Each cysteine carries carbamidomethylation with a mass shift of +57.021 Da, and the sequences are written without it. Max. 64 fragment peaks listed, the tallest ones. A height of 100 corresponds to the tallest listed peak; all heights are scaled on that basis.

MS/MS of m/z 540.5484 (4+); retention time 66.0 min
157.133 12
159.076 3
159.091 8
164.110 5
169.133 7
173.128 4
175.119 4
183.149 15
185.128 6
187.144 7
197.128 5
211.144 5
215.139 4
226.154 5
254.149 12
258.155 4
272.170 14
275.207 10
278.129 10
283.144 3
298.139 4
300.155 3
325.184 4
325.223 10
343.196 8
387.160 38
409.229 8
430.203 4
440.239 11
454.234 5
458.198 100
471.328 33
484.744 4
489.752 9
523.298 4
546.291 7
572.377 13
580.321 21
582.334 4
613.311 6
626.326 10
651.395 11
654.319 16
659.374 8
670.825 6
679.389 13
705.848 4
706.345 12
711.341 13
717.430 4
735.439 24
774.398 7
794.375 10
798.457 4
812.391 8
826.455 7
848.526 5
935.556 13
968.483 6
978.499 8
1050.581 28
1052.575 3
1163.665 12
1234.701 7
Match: RDDAPVGTLAIDSIYTPVKK
ID confidence: secure
Modifications: none; Calculated monoisotopic mass: 2158.1634 Da; Precursor mass error: +0.5 ppm; Explained intensity: 70%; Cleavages seen: 15 of 19; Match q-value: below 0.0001; From protein: DNA-directed RNA polymerase subunit alpha (rpoA, Q8DS36); Location: 154-173; Taxon: Streptococcus mutans
Assignments:
b4	458.198
b3	387.160
y4	471.328
y9	1050.581
y6	735.439
b6	654.319
y8	935.556
b7	711.341
y5	572.377
y10	1163.665
PVG internal	254.149
LA-CO internal	157.133
PVK internal	325.223
a6	626.326
y2	275.207
b8-H2O	794.375
b5++	278.129
b10-H2O++	489.752
b8	812.391
b10-H2O	978.499
GTLA internal	343.196
TL-CO internal	187.144
b11-H2O++	546.291
y11	1234.701
PV-CO internal	169.133
LA internal	185.128
b9-H2O++	454.234
y7	848.526
PV internal	197.128
y6-H2O	717.430
y10++	582.334
a4	430.203
TL internal	215.139
APVG internal	325.184
GT internal	159.076
AID internal	300.155

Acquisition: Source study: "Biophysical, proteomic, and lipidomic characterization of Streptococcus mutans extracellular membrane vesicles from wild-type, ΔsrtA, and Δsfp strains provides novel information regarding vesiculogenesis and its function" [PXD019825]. Species of origin: Streptococcus mutans serotype C. Sample details: material: cytoplasmic membrane; medium: Terleckyj defined medium; genotype: wild type. The proteins were cleaved with trypsin. Instrument of acquisition: Q Exactive HF.